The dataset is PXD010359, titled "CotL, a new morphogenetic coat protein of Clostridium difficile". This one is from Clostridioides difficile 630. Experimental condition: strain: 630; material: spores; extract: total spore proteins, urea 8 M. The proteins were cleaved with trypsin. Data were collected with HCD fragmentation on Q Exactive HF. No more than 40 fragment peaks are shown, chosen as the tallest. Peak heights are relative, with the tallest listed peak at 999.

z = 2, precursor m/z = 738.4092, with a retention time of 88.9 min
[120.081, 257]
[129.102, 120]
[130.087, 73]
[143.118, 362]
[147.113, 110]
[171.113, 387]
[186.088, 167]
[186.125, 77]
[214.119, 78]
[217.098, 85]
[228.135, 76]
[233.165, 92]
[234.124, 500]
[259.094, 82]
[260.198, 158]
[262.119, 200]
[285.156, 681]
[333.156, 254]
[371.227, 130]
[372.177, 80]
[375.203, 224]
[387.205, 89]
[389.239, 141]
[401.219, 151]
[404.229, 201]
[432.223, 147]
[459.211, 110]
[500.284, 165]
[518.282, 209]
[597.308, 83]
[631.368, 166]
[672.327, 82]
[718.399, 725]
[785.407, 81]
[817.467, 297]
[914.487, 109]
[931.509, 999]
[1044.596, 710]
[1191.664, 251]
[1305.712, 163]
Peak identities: 120.081 (immonium F); 129.102 (y1-H2O); 130.087 (y1-NH3); 143.118 (a2); 147.113 (y1); 171.113 (b2); 186.088 (int(AN)); 186.125 (int(NV-CO)); 214.119 (int(NV)); 228.135 (int(LN)); 234.124 (int(NF-CO)); 259.094 (int(EE)); 260.198 (y2); 262.119 (int(NF)); 285.156 (b3); 333.156 (int(ANF)); 371.227 (y3-H2O); 372.177 (int(LEE)); 375.203 (int(NFL)); 389.239 (y3); 404.229 (a4); 432.223 (b4); 459.211 (int(SLEE)); 518.282 (y4); 631.368 (y5); 718.399 (y6); 817.467 (y7); 914.487 (y8-NH3); 931.509 (y8); 1044.596 (y9); 1191.664 (y10); 1305.712 (y11)
Possible peptides:
1. VANFLNVSLEELK, almost certain
Elemental formula: C67H110N16O21 | Monoisotopic mass: 1474.8031 Da | Precursor error: +0.5 ppm | Matched intensity: 91% | Protein: Oxidative stress glutamate synthase (CD630_08280, Q18A21) | Protein's organism: Clostridioides difficile | Order not shown by the fragments: V1-A2